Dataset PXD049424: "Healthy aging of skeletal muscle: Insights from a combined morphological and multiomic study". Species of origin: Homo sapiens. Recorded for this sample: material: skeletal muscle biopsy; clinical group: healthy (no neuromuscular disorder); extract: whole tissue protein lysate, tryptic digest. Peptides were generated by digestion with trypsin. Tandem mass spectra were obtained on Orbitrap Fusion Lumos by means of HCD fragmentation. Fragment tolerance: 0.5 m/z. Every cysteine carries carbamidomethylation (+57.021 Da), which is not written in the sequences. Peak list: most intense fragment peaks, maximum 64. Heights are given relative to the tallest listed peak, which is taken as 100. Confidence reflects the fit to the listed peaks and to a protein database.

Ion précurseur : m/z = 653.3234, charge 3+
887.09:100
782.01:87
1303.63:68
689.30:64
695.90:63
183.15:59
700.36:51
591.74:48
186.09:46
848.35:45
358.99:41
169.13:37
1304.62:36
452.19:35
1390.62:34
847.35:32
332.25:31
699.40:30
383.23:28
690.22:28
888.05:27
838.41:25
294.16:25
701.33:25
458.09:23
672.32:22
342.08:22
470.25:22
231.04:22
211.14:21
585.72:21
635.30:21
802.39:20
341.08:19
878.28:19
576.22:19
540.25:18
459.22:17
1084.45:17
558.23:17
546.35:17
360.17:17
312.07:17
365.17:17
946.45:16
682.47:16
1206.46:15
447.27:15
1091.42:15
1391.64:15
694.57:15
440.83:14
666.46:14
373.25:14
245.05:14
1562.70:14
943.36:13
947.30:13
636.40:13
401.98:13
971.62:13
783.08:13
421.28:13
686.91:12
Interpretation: GQPLTASPDCEIIEDGKK
Probability: 99%
Alternative assignments: n/a
PTMs: only the fixed ones | Elemental formula: C82H136N22O31S | Calculated mass: 1956.9463 Da | Precursor error: +1.1 ppm | From protein: Titin (TTN, Q8WZ42) | Location: 12714-12731
Peak annotations: 186.09 [b2], 332.25 [y3], 401.98 [y7²⁺], 447.27 [y4], 546.35 [y9²⁺], 558.23 [y5-H2O], 576.22 [y5], 591.74 [y16³⁺], 635.30 [b12²⁺], 672.32 [y6-NH3], 686.91 [y12-H2O²⁺], 689.30 [y6], 690.22 [y6 iso1], 695.90 [y12²⁺], 782.01 [y14²⁺], 802.39 [y7], 838.41 [y15²⁺], 887.09 [y16²⁺], 1091.42 [y9], 1206.46 [y10], 1303.63 [y11], 1304.62 [y11 iso1], 1390.62 [y12], 1391.64 [y12 iso1], 1562.70 [y14]